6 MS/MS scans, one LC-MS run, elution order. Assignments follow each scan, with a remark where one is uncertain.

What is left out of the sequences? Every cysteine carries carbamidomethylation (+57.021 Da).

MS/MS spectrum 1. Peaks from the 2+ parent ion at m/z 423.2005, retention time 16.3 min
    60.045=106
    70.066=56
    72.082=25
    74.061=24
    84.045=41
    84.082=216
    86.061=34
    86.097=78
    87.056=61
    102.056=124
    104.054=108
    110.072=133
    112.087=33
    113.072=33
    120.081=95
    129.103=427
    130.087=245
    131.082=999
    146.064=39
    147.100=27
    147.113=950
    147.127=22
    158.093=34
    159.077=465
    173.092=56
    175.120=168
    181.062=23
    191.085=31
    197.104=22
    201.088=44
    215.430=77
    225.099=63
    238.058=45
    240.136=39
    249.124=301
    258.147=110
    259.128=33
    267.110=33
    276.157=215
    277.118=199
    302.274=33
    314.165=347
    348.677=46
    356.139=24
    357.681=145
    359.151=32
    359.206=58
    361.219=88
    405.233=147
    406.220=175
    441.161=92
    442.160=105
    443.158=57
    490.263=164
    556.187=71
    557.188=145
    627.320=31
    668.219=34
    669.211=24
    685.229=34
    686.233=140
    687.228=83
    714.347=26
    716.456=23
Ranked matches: unknown

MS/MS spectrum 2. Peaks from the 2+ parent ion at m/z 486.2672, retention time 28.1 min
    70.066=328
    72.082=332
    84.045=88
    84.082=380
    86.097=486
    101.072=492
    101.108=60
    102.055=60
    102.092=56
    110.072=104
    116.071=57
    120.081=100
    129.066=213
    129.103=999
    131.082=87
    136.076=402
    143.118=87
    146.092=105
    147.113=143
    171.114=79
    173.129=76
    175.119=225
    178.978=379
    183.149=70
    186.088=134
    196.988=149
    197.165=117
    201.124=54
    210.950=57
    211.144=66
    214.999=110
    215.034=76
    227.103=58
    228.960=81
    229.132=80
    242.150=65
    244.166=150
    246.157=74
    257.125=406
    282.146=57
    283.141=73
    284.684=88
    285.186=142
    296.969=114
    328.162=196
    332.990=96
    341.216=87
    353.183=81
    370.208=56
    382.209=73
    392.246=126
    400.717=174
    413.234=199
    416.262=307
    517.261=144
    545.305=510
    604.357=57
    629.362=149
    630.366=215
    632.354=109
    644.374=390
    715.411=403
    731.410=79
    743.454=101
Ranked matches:
* GAAGLVAAADR: 30%
Peak identities:
imm(V)	72.082
imm(L/I)	86.097
a(2)	101.072
b(2)	129.066
y(1)	175.119
internal AGL	242.150
b(4)	257.125
internal AGLV	341.216
b(5)	370.208
y(9)-H2O++	413.234
y(7)	715.411

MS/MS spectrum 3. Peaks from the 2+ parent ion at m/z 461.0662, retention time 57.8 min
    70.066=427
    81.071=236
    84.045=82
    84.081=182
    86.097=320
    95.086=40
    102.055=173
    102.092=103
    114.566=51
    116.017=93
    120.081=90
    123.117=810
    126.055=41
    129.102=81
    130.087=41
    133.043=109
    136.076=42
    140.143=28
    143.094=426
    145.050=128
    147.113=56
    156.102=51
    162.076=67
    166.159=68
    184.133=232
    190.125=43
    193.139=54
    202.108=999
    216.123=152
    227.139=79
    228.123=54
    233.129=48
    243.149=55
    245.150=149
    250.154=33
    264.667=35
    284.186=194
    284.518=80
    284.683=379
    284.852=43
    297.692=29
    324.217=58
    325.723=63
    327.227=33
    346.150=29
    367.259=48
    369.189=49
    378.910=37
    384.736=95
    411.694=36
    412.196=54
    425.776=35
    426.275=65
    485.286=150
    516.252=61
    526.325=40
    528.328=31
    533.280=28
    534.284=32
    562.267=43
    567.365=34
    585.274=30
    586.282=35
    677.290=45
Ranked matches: no reliable match

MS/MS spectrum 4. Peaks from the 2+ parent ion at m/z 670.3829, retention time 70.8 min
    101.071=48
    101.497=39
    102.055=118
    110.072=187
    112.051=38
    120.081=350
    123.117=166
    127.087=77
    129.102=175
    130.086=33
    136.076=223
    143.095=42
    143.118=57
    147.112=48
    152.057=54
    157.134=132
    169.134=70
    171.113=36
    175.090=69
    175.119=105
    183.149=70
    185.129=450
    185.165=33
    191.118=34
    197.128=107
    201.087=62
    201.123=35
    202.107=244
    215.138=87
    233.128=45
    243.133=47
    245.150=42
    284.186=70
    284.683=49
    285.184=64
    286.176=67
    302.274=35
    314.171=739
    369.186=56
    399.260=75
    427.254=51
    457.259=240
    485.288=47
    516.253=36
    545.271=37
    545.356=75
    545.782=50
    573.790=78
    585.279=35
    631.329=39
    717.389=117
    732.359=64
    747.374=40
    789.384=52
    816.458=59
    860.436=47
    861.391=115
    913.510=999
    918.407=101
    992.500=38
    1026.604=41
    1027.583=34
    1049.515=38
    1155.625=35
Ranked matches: none found

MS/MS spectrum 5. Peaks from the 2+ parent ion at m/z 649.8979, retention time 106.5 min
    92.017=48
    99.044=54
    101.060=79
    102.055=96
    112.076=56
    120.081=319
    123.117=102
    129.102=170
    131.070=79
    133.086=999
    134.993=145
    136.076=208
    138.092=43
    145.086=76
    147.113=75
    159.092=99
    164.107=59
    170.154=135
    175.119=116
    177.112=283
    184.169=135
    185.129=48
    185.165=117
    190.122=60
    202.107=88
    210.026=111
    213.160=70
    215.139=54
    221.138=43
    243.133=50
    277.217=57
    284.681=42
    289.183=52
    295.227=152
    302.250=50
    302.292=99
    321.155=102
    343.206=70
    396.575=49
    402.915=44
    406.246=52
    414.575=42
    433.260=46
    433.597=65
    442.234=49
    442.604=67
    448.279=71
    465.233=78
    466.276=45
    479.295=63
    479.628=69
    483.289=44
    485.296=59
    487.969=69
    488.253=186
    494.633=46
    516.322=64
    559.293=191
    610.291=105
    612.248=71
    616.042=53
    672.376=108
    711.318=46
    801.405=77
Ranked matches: unassigned

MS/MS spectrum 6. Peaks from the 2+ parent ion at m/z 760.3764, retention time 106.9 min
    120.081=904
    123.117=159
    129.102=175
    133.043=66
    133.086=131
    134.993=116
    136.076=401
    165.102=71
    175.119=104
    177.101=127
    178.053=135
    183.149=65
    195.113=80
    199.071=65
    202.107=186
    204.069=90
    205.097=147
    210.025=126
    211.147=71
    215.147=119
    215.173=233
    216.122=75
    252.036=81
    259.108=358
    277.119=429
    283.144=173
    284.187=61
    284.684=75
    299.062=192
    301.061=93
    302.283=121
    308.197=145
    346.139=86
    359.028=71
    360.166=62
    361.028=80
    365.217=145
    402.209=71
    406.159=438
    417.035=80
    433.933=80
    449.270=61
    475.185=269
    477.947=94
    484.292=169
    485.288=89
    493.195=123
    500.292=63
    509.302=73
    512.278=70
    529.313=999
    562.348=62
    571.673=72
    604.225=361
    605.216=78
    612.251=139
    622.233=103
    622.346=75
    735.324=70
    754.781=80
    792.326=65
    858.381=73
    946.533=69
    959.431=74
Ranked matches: not identified

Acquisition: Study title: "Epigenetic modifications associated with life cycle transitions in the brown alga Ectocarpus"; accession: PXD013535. The material is from Ectocarpus siliculosus. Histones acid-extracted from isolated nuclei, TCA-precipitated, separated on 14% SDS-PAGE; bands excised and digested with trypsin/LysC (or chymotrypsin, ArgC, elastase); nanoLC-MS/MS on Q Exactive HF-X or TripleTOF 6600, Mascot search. Sample details: strain: Ec32; material: histones from isolated nuclei; extract: acid-extracted histones, SDS-PAGE gel band, protease digest. Proteolytic enzyme: trypsin. These are HCD spectra acquired on Q Exactive HF-X.